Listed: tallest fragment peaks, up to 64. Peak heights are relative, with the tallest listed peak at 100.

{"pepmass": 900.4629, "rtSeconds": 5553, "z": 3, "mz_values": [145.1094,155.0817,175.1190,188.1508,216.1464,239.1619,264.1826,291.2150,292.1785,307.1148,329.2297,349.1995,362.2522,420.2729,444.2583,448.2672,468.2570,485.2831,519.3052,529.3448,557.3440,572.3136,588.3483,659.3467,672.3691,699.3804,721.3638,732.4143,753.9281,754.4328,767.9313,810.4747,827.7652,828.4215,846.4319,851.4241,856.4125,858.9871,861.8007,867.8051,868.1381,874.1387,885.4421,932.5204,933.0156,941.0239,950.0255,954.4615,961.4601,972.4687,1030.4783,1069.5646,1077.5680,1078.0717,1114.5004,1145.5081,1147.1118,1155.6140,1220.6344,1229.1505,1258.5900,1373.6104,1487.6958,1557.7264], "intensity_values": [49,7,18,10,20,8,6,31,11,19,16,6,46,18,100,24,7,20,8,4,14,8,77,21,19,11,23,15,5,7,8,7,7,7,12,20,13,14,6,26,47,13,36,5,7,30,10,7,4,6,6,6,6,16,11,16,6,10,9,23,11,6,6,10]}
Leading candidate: [iTRAQ4plex]-FGVASDK[iTRAQ4plex]RVTNAIS[Phospho]PESSPGVGR (99%)
Elemental formula: C107[13C]6H188N33[15N]2O39P; Protein match: Pericentriolar material 1 protein (Pcm1, Q9R0L6); Position in protein: 52-74; Observed mass: 2698.367 Da; Residues whose order the peaks leave open: S5-D6, K7-N11, I13-S14, P15-E16, P19-G22
Labelled peaks: 145.1094 [intact tag] | 868.1381 [parent-H3PO4+++ isotope] | 885.4421 [y9+] | 941.0239 [y17-H3PO4++] | 867.8051 [parent-H3PO4+++] | 448.2672 [b3+] | 721.3638 [b6+] | 659.3467 [y7+] | 485.2831 [y5+] | 420.2729 [a3+] | 175.1190 [y1+] | 732.4143 [b11++] | 858.9871 [b14-H3PO4++] | 292.1785 [b1+] | 1155.6140 [y22-H3PO4++] | 519.3052 [b4+] | 572.3136 [y6+] | 767.9313 [b12++] | 954.4615 [y10-H3PO4+] | 468.2570 [y5-NH3+] | 349.1995 [b2+] | 264.1826 [a1+] | 1077.5680 [y20-H3PO4++]

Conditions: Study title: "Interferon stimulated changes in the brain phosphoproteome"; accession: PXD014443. The sample originates from Mus musculus. The protein sample was treated with trypsin for digestion. The spectra were recorded on Q Exactive.